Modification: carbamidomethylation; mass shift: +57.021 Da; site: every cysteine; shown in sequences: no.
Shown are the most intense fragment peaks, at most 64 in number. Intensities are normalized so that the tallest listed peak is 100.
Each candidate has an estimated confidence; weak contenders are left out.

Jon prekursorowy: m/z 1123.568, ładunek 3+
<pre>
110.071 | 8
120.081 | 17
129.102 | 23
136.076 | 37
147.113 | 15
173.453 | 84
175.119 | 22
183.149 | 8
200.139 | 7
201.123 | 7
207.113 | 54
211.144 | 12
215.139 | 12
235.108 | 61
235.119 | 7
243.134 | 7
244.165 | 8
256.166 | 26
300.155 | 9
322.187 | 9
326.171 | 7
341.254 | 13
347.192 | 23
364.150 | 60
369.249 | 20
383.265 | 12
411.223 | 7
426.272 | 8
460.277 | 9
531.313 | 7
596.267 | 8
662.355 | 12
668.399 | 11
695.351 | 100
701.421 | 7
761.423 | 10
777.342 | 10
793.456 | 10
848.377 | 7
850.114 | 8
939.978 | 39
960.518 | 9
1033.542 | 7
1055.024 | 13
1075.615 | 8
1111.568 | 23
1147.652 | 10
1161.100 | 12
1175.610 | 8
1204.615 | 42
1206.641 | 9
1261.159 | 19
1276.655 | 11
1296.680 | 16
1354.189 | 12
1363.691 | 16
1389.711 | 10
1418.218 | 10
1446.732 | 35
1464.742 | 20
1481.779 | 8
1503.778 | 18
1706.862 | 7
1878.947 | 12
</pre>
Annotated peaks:
m/z 175.119: y1
m/z 793.456: y6
m/z 1206.641: y10
m/z 1481.779: y12
m/z 1878.947: y15
m/z 939.978: y15^2+
m/z 1055.024: y17^2+
m/z 1111.568: y18^2+
m/z 1161.100: y19^2+
m/z 1204.615: y20^2+
m/z 1261.159: y21^2+
m/z 1296.680: y22^2+
m/z 1354.189: y23^2+
m/z 1389.711: y24^2+
m/z 1418.218: y25^2+
m/z 1446.732: y26^2+
m/z 235.108: b2
m/z 364.150: b3
m/z 777.342: b8
m/z 848.377: b9
m/z 1464.742: y12-NH3
m/z 207.113: a2
m/z 201.123: internal-IS
m/z 215.139: internal-LT
m/z 235.119: internal-PH
m/z 243.134: internal-EL
m/z 300.155: internal-ELG
m/z 110.071: Imm-H
m/z 120.081: Imm-F
m/z 136.076: Imm-Y
Candidate sequences:
* AYELGGADAISVLTEPHYFQGNLEYLTQIR, probability 99%
Modifications: none | Monoisotopic mass: 3367.6725 Da | Intensity explained: 53% | Protein match: Indole-3-glycerol phosphate synthase (trpC, A0AA86ALM0) | Position in protein: 80-109 | Organism: Sulfurospirillum multivorans | Order taken from the database: A1-Y2, T14-E15, P16-Y18, F19-Q20, G21-E24, Y25-I29

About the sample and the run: Species in the dataset: Sulfurospirillum multivorans and Sulfurospirillum cavolei NBRC 109482. Conditions of this sample: material: cells; extract: crude extract, short SDS gel cleanup. Cleaved with trypsin. Mass spectrometer: Orbitrap Fusion. Fragmentation method: HCD.